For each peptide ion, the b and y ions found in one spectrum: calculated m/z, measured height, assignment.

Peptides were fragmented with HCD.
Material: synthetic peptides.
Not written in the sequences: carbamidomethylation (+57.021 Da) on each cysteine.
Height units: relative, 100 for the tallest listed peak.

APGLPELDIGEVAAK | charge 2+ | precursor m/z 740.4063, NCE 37
147.113 9 y1
169.097 21 b2
218.150 12 y2
226.119 100 b3
289.187 14 y3
339.203 18 b4
388.255 12 y4
517.298 4 y5
571.309 10 y11^2
574.320 22 y6
687.404 18 y7
704.888 1 y14^2
793.409 2 b8
802.430 11 y8
906.493 2 b9
915.515 13 y9
1044.557 7 y10
1092.557 3 b11
1141.610 45 y11
1311.715 3 y13

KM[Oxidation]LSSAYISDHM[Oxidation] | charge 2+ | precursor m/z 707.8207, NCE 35
166.053 77 y1
276.138 35 b2
303.112 100 y2
389.222 13 b3
418.139 23 y3
505.171 57 y4
618.255 25 y5
625.298 7 b11^2
634.323 15 b6
781.319 28 y6
797.386 22 b7
852.356 18 y7
910.470 10 b8
939.388 18 y8
1026.420 30 y9
1112.529 15 b10
1139.504 23 y10

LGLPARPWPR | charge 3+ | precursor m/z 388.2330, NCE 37
171.113 22 b2
175.119 38 y1
272.172 21 y2
278.156 6 y4^2
356.206 6 y5^2
391.725 20 y6^2
440.251 100 y7^2
458.251 8 y3
496.793 13 y8^2
525.304 77 y9^2
555.304 86 y4
782.442 2 y6
879.495 3 y7

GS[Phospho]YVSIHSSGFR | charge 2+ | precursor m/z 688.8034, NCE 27
175.119 17 y1
345.670 7 y6^2
379.209 5 y3
402.212 7 y7^2
445.728 26 y8^2
466.241 14 y4
495.262 16 y9^2
553.273 45 y5
576.793 9 y10^2
690.332 100 y6
803.416 23 y7
890.448 85 y8
989.516 18 y9

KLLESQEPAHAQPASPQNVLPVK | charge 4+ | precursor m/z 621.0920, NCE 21
147.113 4 y1
335.218 2 y6^2
343.234 15 y3
414.727 1 b7^2
444.902 4 b12^3
447.774 100 y8^2
456.318 18 y4
477.253 5 b13^3
491.290 11 y9^2
500.932 7 b14^3
529.942 17 b15^3
555.386 9 y5
562.293 3 b16^3
604.979 3 b17^3
642.994 12 b18^3
666.849 54 b12^2
669.429 32 y6
676.017 13 b19^3
713.711 1 b20^3
750.894 31 b14^2
794.410 100 b15^2
797.488 5 y7
827.457 1 y16^2
828.446 2 b7
894.541 17 y8
906.966 6 b17^2
963.987 6 b18^2
981.573 9 y9
1013.521 2 b19^2

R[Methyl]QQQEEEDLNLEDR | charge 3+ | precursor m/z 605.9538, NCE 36
175.119 51 y1
214.124 8 b3^2
266.640 1 y4^2
278.154 6 b4^2
290.146 39 y2
299.183 40 b2
342.675 8 b5^2
407.196 1 b6^2
419.188 42 y3
427.241 55 b3
532.273 50 y4
555.300 61 b4
646.315 100 y5
684.342 63 b5
759.400 46 y6
813.385 40 b6
874.427 44 y7
942.428 12 b7
1003.469 28 y8
1057.454 70 b8
1132.512 14 y9
1170.539 4 b9
1261.554 4 y10

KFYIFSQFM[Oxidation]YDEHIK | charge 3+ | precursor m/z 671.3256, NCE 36
147.113 52 y1
260.197 31 y2
276.171 8 b2
397.256 51 y3
439.234 25 b3
526.298 56 y4
552.318 82 b4
641.325 56 y5
699.386 49 b5
786.419 25 b6
804.389 100 y6
914.477 39 b7
951.424 43 y7
1061.546 8 b8
1098.492 26 y8

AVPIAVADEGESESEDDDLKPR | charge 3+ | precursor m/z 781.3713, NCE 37
171.113 38 b2
175.119 19 y1
257.179 3 y4^2
268.166 8 b3
272.172 100 y2
314.692 2 y5^2
372.206 4 y6^2
381.250 23 b4
400.267 33 y3
429.719 3 y7^2
452.287 13 b5
494.241 3 y8^2
513.351 67 y4
537.757 7 y9^2
602.278 3 y10^2
628.378 38 y5
645.794 11 y11^2
710.315 3 y12^2
738.826 9 y13^2
743.405 31 y6
803.347 9 y14^2
858.432 39 y7
860.861 7 y15^2
896.379 11 y16^2
945.914 4 y17^2
981.432 8 y18^2
987.474 26 y8
1074.506 72 y9
1203.549 24 y10
1290.581 51 y11
1419.623 8 y12
1476.645 25 y13
1605.688 8 y14
1720.714 7 y15
1791.751 7 y16
1890.820 2 y17